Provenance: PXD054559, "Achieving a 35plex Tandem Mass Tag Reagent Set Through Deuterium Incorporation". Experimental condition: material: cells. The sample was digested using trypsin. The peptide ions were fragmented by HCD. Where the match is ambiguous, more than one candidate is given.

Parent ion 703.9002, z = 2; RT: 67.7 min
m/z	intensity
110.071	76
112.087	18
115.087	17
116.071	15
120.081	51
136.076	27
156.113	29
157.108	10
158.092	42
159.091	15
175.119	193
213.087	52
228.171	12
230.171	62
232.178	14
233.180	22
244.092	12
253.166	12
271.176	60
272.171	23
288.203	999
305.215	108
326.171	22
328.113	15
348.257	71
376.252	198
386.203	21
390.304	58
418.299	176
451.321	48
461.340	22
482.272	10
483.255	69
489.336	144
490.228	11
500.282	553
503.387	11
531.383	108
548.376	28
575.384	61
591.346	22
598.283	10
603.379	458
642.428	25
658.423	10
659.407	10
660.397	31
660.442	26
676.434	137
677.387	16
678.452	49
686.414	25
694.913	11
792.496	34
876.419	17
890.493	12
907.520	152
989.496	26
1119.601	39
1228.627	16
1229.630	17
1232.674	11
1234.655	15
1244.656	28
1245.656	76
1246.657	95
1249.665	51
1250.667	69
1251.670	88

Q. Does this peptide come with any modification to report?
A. Yes. Reportable: a TMTpro tag on the N-terminus.

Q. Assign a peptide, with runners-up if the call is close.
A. [TMTpro]-LLFNDPDLR (0.99)

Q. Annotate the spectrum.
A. {"y(1)": 175.119, "y(2)": 288.203, "y(4)": 500.282, "y(7)": 876.419, "y(8)": 989.496, "b(1)": 418.299, "b(2)": 531.383, "b(3)": 678.452, "b(4)": 792.496, "b(5)": 907.520, "b(7)": 1119.601, "b(8)": 1232.674, "y(1)-H2O": 157.108, "y(1)-NH3": 158.092, "y(2)-NH3": 271.176, "y(3)-NH3": 386.203, "y(4)-H2O": 482.272, "y(4)-NH3": 483.255, "y(5)-NH3": 598.283, "b(3)-H2O": 660.442, "b(5)-NH3": 890.493, "a(1)": 390.304, "a(2)": 503.387, "internal-DP": 213.087, "internal-PDL": 326.171, "internal-DPD": 328.113, "internal-LFND": 490.228, "R-NH3 immonium": 112.087, "F immonium": 120.081, "cleaved tag": 305.215}

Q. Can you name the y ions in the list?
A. y1, y2, y4, y7 and y8.

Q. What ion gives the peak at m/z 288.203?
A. The peak at m/z 288.203 is the ion y(2), which here means the last 2 residues (LR), charge 1+.

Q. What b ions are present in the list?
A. b1, b2, b3, b4, b5, b7 and b8.

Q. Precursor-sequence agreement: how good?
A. The error is -2.2 ppm relative to the theoretical m/z of 703.9018.